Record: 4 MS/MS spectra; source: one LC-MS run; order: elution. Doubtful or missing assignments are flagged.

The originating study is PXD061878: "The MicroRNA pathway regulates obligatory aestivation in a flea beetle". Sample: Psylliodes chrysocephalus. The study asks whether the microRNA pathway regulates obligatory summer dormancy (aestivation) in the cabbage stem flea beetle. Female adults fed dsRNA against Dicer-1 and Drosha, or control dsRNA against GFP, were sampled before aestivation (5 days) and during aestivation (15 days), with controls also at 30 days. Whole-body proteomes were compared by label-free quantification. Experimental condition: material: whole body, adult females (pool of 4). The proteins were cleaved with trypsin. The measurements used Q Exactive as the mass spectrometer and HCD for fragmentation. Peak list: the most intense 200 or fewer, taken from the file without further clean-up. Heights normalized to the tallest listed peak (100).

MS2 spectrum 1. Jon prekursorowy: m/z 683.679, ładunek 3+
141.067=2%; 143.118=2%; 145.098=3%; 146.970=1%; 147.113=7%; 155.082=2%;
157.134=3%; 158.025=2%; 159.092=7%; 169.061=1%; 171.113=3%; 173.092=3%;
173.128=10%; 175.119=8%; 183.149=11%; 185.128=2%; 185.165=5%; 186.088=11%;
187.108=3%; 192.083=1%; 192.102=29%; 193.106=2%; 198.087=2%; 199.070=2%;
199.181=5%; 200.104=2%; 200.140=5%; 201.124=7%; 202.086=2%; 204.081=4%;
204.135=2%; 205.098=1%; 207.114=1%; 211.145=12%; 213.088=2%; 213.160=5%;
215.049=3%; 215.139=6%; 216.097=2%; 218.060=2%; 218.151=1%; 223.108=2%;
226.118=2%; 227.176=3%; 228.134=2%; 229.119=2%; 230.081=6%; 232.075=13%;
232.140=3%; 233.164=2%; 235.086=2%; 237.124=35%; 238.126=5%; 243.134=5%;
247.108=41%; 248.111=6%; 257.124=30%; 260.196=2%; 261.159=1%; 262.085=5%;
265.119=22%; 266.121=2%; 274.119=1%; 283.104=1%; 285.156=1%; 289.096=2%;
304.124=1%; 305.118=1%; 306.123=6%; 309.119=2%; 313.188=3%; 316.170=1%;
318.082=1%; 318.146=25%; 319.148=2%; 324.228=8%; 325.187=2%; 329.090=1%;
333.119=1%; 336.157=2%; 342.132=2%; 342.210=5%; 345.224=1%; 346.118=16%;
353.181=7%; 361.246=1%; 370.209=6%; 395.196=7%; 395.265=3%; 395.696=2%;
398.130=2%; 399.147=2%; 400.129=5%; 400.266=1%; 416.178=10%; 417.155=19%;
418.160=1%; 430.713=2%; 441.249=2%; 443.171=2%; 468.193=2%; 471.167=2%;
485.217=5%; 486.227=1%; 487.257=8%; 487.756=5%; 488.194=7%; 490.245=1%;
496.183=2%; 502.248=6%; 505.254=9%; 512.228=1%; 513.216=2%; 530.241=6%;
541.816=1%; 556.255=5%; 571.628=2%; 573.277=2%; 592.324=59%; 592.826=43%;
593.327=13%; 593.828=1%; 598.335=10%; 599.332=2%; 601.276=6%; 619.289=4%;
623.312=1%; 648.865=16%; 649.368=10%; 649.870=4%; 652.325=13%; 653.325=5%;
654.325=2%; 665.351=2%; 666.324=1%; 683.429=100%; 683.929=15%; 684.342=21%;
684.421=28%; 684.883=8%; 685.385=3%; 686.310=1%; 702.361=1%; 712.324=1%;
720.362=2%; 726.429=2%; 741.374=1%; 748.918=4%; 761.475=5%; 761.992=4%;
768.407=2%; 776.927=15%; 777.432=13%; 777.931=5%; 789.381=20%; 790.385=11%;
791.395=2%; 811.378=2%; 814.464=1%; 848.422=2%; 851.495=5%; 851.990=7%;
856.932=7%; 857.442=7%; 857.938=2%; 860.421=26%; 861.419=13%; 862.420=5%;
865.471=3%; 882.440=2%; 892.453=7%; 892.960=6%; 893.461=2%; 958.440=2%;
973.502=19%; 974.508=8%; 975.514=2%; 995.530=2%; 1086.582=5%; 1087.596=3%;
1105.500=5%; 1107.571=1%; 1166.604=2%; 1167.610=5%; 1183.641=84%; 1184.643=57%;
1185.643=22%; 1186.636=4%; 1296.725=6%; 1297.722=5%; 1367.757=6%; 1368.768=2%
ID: YTAC(cam)GQALPIIAHFC(cam)LGR at M+1 (99%)
Explained intensity: 64%
Backbone bonds with an ion: 15 of 17
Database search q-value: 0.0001
Observed mass: 2048.015 Da (M+1 peak)
What each peak is: 175.119 y1 +R, 232.140 y2 +G, 345.224 y3 +L, 505.254 y4 +C(cam), 652.325 y5 +F, 789.381 y6 +H, 395.196 y6(2+), 860.421 y7 +A, 430.713 y7(2+), 973.502 y8 +I, 487.257 y8(2+), 1086.582 y9 +I, 1183.641 y10 +P, 592.324 y10(2+), 1296.725 y11 +L, 648.865 y11(2+), 1367.757 y12 +A, 776.927 y14(2+) +GQ, 856.932 y15(2+) +C(cam), 571.628 y15(3+), 892.453 y16(2+) +A, 265.119 b2 +YT, 336.157 b3 +A, 496.183 b4 +C(cam), 1166.604 y10-NH3, 768.407 y14-NH3(2+), 848.422 y15-NH3(2+), 247.108 b2-H2O, 318.146 b3-H2O, 237.124 a2, 468.193 a4, 143.118 LG-CO internal, 145.098 TA-CO internal, 155.082 TA-H2O internal, 157.134 AL-CO internal, 171.113 LG internal, 173.092 TA internal, 183.149 LP-CO internal, 185.128 AL internal, 186.088 GQ internal, 199.181 II-CO internal, 200.104 QA internal, 204.081 AC(cam)-CO internal, 211.145 LP internal, 218.060 C(cam)G internal, 227.176 II internal, 232.075 AC(cam) internal, 257.124 GQA internal, 289.096 AC(cam)G internal, 313.188 QAL internal, 324.228 LPI internal, 346.118 C(cam)GQ internal, 370.209 GQAL internal, 395.265 ALPI internal, 417.155 AC(cam)GQ internal, 238.126 a2+i, 248.111 b2-H2O+i, 266.121 b2+i, 319.148 b3-H2O+i, 395.696 y6(2+)+i, 418.160 AC(cam)GQ internal+i, 487.756 y8(2+)+i, 592.826 y10(2+)+i, 593.327 y10(2+)+2i, 593.828 y10(2+)+3i, 649.368 y11(2+)+i, 649.870 y11(2+)+2i, 653.325 y5+i, 654.325 y5+2i, 777.432 y14(2+)+i, 777.931 y14(2+)+2i, 790.385 y6+i, 791.395 y6+2i, 861.419 y7+i, 862.420 y7+2i, 892.960 y16(2+)+i, 893.461 y16(2+)+2i, 974.508 y8+i, 975.514 y8+2i, 1167.610 y10-NH3+i, 1184.643 y10+i, 1185.643 y10+2i, 1186.636 y10+3i, 1297.722 y11+i, 1368.768 y12+i

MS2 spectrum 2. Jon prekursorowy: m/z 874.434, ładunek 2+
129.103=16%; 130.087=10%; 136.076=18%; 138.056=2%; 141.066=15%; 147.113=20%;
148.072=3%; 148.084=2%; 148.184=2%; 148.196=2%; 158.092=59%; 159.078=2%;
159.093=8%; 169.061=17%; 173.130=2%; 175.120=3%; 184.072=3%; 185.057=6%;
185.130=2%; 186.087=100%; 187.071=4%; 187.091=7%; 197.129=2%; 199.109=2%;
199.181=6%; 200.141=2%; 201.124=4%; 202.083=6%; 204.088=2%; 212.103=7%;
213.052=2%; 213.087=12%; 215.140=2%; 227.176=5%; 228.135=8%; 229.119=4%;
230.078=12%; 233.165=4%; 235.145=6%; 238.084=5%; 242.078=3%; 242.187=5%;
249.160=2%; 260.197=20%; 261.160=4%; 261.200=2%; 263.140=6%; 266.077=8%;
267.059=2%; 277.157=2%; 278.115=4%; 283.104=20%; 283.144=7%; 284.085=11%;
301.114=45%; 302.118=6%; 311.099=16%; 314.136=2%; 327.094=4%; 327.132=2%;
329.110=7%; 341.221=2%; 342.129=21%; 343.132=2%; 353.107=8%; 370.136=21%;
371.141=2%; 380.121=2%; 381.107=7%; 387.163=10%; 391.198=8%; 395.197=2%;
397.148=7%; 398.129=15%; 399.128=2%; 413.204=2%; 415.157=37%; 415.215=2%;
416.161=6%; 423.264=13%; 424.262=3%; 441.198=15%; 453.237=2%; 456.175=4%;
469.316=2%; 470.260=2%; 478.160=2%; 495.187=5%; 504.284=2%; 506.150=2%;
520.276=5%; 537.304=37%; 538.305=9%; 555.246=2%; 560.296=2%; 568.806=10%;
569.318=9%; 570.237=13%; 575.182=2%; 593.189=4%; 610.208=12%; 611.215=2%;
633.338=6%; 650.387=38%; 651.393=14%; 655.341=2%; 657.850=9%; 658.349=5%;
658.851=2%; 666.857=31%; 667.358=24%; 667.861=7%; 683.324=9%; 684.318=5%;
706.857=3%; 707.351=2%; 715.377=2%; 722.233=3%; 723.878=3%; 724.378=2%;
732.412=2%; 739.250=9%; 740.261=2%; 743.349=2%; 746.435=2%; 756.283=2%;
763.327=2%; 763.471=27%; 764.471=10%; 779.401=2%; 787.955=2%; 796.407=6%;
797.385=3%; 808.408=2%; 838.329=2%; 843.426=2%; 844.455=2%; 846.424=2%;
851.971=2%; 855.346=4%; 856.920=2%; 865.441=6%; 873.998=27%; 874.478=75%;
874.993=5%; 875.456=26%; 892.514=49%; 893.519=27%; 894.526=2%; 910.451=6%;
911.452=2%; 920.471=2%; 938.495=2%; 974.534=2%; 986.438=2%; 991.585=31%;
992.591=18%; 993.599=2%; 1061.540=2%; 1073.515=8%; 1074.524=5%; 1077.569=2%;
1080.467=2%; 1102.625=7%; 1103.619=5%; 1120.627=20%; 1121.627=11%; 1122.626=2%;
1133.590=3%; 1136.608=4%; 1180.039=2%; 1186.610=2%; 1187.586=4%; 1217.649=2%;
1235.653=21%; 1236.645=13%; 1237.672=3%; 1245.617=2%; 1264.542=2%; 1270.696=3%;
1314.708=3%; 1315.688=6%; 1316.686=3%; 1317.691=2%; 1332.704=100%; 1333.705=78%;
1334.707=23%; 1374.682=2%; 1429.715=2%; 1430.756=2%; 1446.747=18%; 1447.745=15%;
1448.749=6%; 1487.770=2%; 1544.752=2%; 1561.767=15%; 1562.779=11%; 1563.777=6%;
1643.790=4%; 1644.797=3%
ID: NADNPDEVEILNYLK at M+1 (99%)
Explained intensity: 72%
Backbone bonds with an ion: 13 of 14
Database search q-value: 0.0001
Observed mass: 1746.853 Da (M+1 peak)
What each peak is: 147.113 y1 +K, 260.197 y2 +L, 423.264 y3 +Y, 537.304 y4 +N, 650.387 y5 +L, 763.471 y6 +I, 892.514 y7 +E, 991.585 y8 +V, 1120.627 y9 +E, 1235.653 y10 +D, 1332.704 y11 +P, 666.857 y11(2+), 1446.747 y12 +N, 723.878 y12(2+), 1561.767 y13 +D, 186.087 b2 +NA, 301.114 b3 +D, 415.157 b4 +N, 756.283 b7 +PDE, 855.346 b8 +V, 129.103 y1-H2O, 130.087 y1-NH3, 242.187 y2-H2O, 520.276 y4-NH3, 1217.649 y10-H2O, 1315.688 y11-NH3, 657.850 y11-H2O(2+), 1429.715 y12-NH3, 1544.752 y13-NH3, 169.061 b2-NH3, 283.104 b3-H2O, 284.085 b3-NH3, 397.148 b4-H2O, 398.129 b4-NH3, 495.187 b5-NH3, 610.208 b6-NH3, 739.250 b7-NH3, 838.329 b8-NH3, 158.092 a2, 387.163 a4, 159.078 AD-CO internal, 187.071 AD internal, 199.181 IL-CO internal, 200.141 LN-CO internal, 201.124 EV-CO internal, 202.083 DN-CO internal, 212.103 NP internal, 213.087 PD internal, 227.176 IL internal, 228.135 LN internal, 229.119 EV internal, 230.078 DN internal, 249.160 YL-CO internal, 277.157 YL internal, 278.115 NY internal, 327.132 DNP internal, 341.221 ILN internal, 342.129 PDE internal, 391.198 LNY internal, 441.198 PDEV internal, 456.175 NPDE internal, 470.260 EILN internal, 504.284 ILNY internal, 570.237 PDEVE internal, 683.324 PDEVEI internal, 136.076 imm. Y, 187.091 b2+i, 261.200 y2+i, 302.118 b3+i, 343.132 PDE internal+i, 416.161 b4+i, 538.305 y4+i, 611.215 b6-NH3+i, 651.393 y5+i, 658.349 y11-H2O(2+)+i, 658.851 y11-H2O(2+)+2i, 667.358 y11(2+)+i, 667.861 y11(2+)+2i, 724.378 y12(2+)+i, 764.471 y6+i, 893.519 y7+i, 894.526 y7+2i, 992.591 y8+i, 993.599 y8+2i, 1121.627 y9+i, 1122.626 y9+2i, 1316.686 y11-NH3+i, 1317.691 y11-NH3+2i, 1333.705 y11+i, 1334.707 y11+2i, 1447.745 y12+i, 1448.749 y12+2i, 1562.779 y13+i, 1563.777 y13+2i

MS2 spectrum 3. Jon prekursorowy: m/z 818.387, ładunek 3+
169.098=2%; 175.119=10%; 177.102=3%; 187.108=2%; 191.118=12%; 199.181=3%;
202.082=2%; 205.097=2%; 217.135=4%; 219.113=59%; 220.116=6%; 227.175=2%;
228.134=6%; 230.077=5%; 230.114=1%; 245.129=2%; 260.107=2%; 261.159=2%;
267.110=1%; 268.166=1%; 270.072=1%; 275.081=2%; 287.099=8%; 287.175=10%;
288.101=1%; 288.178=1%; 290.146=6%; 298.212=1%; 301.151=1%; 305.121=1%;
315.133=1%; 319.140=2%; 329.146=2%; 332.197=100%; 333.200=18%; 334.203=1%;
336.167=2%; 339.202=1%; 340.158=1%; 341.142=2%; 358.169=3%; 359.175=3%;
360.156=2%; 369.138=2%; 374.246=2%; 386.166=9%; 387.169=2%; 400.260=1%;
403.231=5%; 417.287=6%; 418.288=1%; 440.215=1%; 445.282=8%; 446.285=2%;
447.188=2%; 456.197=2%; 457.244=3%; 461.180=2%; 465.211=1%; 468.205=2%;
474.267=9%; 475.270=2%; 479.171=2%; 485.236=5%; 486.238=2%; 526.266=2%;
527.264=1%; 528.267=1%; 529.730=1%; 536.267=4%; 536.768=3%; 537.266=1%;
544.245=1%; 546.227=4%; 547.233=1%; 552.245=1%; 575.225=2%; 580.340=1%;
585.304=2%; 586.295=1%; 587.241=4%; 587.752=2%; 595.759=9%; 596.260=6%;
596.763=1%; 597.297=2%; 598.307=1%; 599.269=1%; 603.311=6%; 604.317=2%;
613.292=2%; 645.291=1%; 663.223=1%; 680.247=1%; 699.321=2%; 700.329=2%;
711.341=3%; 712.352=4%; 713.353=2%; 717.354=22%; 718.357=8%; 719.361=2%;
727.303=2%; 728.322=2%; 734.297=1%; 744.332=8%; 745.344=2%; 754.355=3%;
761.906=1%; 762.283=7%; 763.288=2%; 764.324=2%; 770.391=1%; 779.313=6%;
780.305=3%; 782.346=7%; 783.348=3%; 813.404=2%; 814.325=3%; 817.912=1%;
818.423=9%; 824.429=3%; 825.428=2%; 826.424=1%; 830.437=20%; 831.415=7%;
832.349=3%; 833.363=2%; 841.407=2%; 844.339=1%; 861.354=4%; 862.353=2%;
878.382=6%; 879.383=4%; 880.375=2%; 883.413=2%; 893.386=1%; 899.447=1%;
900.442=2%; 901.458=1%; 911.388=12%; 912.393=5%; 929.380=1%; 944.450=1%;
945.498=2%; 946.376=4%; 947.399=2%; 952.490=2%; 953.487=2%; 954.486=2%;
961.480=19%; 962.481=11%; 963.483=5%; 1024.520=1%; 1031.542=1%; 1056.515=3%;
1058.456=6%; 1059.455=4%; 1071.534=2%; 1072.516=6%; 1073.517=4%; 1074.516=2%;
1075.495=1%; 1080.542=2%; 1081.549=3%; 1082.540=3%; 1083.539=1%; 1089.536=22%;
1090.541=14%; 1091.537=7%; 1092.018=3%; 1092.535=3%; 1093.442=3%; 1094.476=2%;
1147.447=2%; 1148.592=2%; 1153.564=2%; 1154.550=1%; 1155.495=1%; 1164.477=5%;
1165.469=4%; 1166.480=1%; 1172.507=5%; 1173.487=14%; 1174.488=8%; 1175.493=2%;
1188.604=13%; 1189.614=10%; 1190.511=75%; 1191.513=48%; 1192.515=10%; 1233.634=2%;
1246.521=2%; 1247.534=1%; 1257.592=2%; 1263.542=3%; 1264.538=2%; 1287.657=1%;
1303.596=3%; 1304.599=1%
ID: GFNC(cam)SNVVGNDVVQMLNEAIDR at M+2 (99%)
Explained intensity: 32%
Backbone bonds with an ion: 17 of 21
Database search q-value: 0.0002
Observed mass: 2452.139 Da (M+2 peak)
What each peak is: 175.119 y1 +R, 290.146 y2 +D, 403.231 y3 +I, 474.267 y4 +A, 603.311 y5 +E, 717.354 y6 +N, 830.437 y7 +L, 961.480 y8 +M, 1089.536 y9 +Q, 1188.604 y10 +V, 205.097 b2 +GF, 319.140 b3 +N, 479.171 b4 +C(cam), 680.247 b6 +SN, 779.313 b7 +V, 878.382 b8 +V, 1164.477 b11 +GND, 1263.542 b12 +V, 457.244 y4-NH3, 585.304 y5-H2O, 700.329 y6-NH3, 813.404 y7-NH3, 944.450 y8-NH3, 1071.534 y9-H2O, 1072.516 y9-NH3, 536.267 y9-H2O(2+), 586.295 y10-NH3(2+), 663.223 b6-NH3, 762.283 b7-NH3, 861.354 b8-NH3, 1147.447 b11-NH3, 1246.521 b12-NH3, 177.102 a2, 287.099 GND internal, 301.151 SNV internal, 315.133 NEA internal, 329.146 NDV internal, 359.175 VQM internal, 386.166 VGND internal, 461.180 C(cam)SNV internal, 288.101 GND internal+i, 387.169 VGND internal+i, 475.270 y4+i, 536.768 y9-H2O(2+)+i, 537.266 y9-H2O(2+)+2i, 604.317 y5+i, 718.357 y6+i, 719.361 y6+2i, 763.288 b7-NH3+i, 862.353 b8-NH3+i, 879.383 b8+i, 962.481 y8+i, 963.483 y8+2i, 1073.517 y9-NH3+i, 1074.516 y9-NH3+2i, 1090.541 y9+i, 1091.537 y9+2i, 1092.535 y9+3i, 1189.614 y10+i, 1247.534 b12-NH3+i, 1264.538 b12+i

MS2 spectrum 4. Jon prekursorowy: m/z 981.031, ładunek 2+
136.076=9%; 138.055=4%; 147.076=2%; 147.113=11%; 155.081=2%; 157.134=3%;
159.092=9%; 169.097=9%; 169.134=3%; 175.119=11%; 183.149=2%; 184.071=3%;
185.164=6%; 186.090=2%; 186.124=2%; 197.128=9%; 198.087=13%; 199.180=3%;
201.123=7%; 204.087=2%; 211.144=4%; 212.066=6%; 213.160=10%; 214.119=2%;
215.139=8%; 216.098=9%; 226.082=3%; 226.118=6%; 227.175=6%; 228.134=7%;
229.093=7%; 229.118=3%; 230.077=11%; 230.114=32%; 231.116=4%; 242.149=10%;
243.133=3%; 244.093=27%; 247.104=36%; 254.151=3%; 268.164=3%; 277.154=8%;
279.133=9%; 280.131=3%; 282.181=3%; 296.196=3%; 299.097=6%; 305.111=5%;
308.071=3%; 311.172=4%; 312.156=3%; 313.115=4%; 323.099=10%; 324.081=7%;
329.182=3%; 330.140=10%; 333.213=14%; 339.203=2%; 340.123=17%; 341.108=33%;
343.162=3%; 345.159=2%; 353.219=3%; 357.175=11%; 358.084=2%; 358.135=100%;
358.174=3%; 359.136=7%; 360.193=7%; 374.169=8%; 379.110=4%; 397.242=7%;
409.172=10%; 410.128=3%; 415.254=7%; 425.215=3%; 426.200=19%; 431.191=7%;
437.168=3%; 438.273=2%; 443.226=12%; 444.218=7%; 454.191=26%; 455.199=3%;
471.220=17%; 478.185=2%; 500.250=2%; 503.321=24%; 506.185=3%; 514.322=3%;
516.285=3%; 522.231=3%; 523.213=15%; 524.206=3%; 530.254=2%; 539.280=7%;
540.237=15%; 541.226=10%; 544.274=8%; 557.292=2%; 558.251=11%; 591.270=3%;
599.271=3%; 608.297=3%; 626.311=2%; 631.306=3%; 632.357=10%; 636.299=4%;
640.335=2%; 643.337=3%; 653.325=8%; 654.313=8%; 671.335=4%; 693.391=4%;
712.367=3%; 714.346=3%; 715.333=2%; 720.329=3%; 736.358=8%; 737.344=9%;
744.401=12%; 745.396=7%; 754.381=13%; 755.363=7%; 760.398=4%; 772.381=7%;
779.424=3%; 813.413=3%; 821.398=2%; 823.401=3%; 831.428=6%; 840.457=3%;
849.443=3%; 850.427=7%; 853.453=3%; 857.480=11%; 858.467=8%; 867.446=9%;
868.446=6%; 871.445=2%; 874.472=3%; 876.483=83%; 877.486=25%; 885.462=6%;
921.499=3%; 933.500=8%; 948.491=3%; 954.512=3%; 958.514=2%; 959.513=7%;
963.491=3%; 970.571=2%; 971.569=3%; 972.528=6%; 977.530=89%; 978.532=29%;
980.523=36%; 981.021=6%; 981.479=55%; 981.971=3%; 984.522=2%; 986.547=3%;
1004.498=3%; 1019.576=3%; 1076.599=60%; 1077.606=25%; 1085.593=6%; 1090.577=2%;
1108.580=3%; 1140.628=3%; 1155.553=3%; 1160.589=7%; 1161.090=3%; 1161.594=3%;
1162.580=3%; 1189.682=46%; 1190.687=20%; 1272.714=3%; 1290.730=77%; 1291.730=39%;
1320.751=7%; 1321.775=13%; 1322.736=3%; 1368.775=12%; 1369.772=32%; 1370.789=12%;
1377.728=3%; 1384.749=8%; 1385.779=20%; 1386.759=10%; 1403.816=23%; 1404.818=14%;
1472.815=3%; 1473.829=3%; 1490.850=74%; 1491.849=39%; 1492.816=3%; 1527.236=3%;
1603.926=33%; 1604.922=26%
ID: NN(deam)QISLTLVTPFEGLSVK (65%) or NNQ(deam)ISLTLVTPFEGLSVK (25%) or N(deam)NQISLTLVTPFEGLSVK (5%)
Localization is not certain.
Observed mass: 1960.047 Da
What each peak is, assuming the first: 147.113 y1 +K, 333.213 y3 +SV, 503.321 y5 +GL, 632.357 y6 +E, 779.424 y7 +F, 876.483 y8 +P, 977.530 y9 +T, 1076.599 y10 +V, 1189.682 y11 +L, 1290.730 y12 +T, 1403.816 y13 +L, 1490.850 y14 +S, 1603.926 y15 +I, 230.077 b2 +NN(deam), 358.135 b3 +Q, 471.220 b4 +I, 558.251 b5 +S, 671.335 b6 +L, 772.381 b7 +T, 885.462 b8 +L, 1085.593 b10 +VT, 858.467 y8-H2O, 959.513 y9-H2O, 1272.714 y12-H2O, 212.066 b2-H2O, 340.123 b3-H2O, 341.108 b3-NH3, 454.191 b4-NH3, 540.237 b5-H2O, 541.226 b5-NH3, 653.325 b6-H2O, 654.313 b6-NH3, 754.381 b7-H2O, 755.363 b7-NH3, 867.446 b8-H2O, 330.140 a3, 443.226 a4, 530.254 a5, 643.337 a6, 972.528 precursor-NH3(2+), 185.164 LV-CO internal, 197.128 LT-H2O internal, 201.123 IS internal, 213.160 LV internal, 215.139 LT internal, 216.098 N(deam)Q-CO internal, 242.149 QI internal, 244.093 N(deam)Q internal, 311.172 QIS-H2O internal, 329.182 QIS internal, 357.175 N(deam)QI internal, 374.169 PFE internal, 415.254 ISLT internal, 431.191 PFEG internal, 544.274 PFEGL internal, 631.306 PFEGLS internal, 359.136 b3+i, 868.446 b8-H2O+i, 877.486 y8+i, 978.532 y9+i, 1077.606 y10+i, 1190.687 y11+i, 1291.730 y12+i, 1404.818 y13+i, 1491.849 y14+i, 1604.922 y15+i